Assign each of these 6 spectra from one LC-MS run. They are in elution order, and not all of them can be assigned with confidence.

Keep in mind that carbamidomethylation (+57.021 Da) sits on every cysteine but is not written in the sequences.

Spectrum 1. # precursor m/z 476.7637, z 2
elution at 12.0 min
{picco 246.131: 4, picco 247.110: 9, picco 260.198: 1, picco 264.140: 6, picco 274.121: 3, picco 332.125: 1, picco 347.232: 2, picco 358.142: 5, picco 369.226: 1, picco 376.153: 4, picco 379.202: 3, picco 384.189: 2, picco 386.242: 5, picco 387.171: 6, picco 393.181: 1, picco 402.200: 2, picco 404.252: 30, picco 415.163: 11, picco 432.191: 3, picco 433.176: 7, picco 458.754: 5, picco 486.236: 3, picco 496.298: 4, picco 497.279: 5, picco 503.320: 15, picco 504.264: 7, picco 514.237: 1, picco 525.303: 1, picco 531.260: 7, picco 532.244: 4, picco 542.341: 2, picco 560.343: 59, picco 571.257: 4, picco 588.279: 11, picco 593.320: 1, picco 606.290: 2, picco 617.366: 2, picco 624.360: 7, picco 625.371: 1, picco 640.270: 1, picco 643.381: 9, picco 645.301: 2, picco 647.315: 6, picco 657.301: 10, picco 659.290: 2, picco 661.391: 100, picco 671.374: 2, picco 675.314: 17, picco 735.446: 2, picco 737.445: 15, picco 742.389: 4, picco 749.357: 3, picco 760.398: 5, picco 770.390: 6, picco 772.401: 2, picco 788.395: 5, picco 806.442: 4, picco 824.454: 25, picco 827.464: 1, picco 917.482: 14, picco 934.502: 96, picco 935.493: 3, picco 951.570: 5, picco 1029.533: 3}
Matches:
1. QYTGVGSLK	0.99
Mods: none; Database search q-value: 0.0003; Protein's organism: Phytophthora nicotianae
Annotation: {"y7": 661.391, "y6": 560.343, "y4": 404.252, "y8": 824.454, "b7-H2O": 675.314, "y5": 503.320, "b6-H2O": 588.279, "y7-H2O": 643.381, "b5-H2O": 531.260, "b4-NH3": 433.176, "b8-H2O": 788.395, "y4-H2O": 386.242, "b5-NH3": 532.244, "b3-NH3": 376.153, "y8-H2O": 806.442, "b4-H2O": 432.191, "b2-H2O": 274.121, "y3": 347.232, "b6": 606.290, "b3": 393.181, "y2": 260.198}

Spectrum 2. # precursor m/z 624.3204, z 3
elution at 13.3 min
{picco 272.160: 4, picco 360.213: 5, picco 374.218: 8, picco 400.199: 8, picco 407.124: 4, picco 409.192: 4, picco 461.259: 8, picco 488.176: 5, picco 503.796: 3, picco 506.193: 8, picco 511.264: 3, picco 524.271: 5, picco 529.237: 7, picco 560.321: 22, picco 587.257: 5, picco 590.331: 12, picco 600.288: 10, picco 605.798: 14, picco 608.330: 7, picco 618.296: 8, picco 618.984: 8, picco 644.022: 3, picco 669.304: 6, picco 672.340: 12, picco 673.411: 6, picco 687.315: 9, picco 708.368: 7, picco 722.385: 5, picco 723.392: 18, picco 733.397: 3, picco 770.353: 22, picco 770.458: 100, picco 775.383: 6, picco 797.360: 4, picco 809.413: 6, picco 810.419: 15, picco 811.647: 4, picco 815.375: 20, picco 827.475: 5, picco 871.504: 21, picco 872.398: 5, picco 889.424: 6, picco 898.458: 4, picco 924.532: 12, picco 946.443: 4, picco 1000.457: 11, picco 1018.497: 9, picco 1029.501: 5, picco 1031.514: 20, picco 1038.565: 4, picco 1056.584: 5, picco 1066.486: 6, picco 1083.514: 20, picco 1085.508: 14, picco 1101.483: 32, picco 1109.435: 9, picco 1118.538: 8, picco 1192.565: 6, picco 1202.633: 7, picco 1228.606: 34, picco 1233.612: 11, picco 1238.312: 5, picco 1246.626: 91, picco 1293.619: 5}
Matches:
1. HVYEASQGQTPIVSGAAR	0.99
Mods: none; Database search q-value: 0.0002; Protein's organism: Phytophthora nicotianae
Annotation: {"y8": 770.458, "y6": 560.321, "y9": 871.504, "b7": 815.375, "b9": 1000.457, "b5": 600.288, "b6": 687.315, "y4": 374.218, "b3": 400.199, "y5": 461.259, "b4": 529.237, "y7": 673.411, "y16-NH3++": 809.413, "b6-H2O": 669.304, "y11": 1056.584, "b8": 872.398, "b12-H2O": 1293.619, "b7-H2O": 797.360, "y11-H2O": 1038.565}

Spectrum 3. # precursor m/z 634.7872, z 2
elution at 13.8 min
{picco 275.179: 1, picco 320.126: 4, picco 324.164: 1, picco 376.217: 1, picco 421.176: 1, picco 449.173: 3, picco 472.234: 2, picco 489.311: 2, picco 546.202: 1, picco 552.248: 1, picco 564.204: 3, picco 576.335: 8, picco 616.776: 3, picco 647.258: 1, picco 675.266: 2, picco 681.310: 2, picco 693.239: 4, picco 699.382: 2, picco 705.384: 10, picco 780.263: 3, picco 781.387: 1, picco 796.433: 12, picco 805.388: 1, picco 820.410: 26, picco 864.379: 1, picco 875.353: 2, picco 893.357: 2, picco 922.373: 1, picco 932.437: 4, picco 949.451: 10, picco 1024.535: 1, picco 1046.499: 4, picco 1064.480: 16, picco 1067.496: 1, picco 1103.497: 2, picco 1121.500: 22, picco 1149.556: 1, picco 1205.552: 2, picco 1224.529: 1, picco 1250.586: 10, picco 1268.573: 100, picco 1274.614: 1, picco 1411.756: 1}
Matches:
1. FGDEDESLTQK	0.99
Mods: none; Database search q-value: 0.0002
Annotation: {"parent": 1268.573, "y7": 820.410, "y10": 1121.500, "y9": 1064.480, "y6": 705.384, "y8": 949.451, "y5": 576.335, "y8-NH3": 932.437, "b3": 320.126, "b6": 693.239, "b5": 564.204, "b7": 780.263, "b4": 449.173, "y4": 489.311, "y10-H2O": 1103.497, "b8": 893.357, "b8-H2O": 875.353, "y3": 376.217, "a4": 421.176, "y10-H2O++": 552.248}

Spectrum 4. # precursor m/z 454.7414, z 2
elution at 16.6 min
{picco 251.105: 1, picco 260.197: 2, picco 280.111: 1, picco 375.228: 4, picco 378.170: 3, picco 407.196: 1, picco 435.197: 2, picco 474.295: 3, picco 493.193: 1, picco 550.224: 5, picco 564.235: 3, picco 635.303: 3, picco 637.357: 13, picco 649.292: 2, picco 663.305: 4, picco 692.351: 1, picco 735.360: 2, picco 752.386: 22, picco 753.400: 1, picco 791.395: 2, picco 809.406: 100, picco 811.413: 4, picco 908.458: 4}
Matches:
1. VGDYVDIK	0.99
Mods: none; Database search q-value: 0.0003
Annotation: {"y7": 809.406, "y6": 752.386, "y5": 637.357, "y3": 375.228, "y4": 474.295, "int DYV": 378.170, "y7-H2O": 791.395, "b6": 649.292, "y6-NH3": 735.360, "y2": 260.197, "int DYVD": 493.193}

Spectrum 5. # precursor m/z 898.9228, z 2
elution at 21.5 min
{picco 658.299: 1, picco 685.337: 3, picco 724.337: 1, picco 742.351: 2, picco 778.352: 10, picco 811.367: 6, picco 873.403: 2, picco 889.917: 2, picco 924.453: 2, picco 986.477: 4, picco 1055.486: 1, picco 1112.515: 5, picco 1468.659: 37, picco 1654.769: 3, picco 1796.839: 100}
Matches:
1. AAVSPCVGMISSCQTTK	0.99
Mods: only the fixed ones; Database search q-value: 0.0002
Annotation: {"parent": 1796.839, "y13": 1468.659, "y14++": 778.352, "y7": 811.367, "y10": 1112.515, "b10": 986.477, "b7": 685.337, "y15": 1654.769, "parent-H2O++": 889.917, "y8": 924.453, "b9": 873.403, "b8": 742.351, "y9": 1055.486, "y6": 724.337}

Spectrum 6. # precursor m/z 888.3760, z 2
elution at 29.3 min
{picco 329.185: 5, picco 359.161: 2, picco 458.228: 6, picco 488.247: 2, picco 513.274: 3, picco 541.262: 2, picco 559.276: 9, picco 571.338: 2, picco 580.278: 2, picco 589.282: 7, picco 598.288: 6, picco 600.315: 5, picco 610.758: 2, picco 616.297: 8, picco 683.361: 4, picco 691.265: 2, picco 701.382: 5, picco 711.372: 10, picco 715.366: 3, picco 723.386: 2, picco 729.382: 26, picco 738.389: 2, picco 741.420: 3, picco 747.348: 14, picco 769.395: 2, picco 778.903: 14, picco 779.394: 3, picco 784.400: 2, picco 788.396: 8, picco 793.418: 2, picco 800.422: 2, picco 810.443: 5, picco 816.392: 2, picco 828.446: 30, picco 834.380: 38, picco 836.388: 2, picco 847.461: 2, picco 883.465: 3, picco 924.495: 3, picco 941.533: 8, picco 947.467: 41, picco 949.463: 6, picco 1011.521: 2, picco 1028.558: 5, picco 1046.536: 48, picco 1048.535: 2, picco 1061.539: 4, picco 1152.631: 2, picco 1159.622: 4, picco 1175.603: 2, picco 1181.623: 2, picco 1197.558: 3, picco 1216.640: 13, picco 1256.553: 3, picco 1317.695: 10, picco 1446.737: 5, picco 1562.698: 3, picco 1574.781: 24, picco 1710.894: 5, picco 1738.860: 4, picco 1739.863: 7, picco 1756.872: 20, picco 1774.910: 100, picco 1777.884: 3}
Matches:
1. DAFDAGNFDAYPEDTK	0.60
Annotation: {"y5": 589.282, "y11": 1256.553, "b7": 691.265}

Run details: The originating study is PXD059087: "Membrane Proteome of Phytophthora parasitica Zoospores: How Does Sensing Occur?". The specimen is from Phytophthora nicotianae. The study asks which membrane proteins of Phytophthora parasitica zoospores could mediate environmental sensing, and whether they are polarized between flagella and cell body. Flagella and cell bodies were separated by vortexing, enriched for membrane proteins, gel-fractionated into bands and analysed by label-free LC-MS/MS in four biological replicates per fraction. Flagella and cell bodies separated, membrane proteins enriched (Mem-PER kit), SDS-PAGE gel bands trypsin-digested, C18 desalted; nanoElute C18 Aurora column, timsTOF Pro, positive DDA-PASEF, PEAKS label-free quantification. Experimental condition: material: zoospore flagella membrane fraction; time: zoospore stage; medium: V8 liquid medium, then 2% water agar for 7 days, zoospores released in water; extract: membrane-enriched (Mem-PER), SDS-PAGE gel band in-gel tryptic digest. Proteolysis was carried out with trypsin. Data were collected on timsTOF Pro.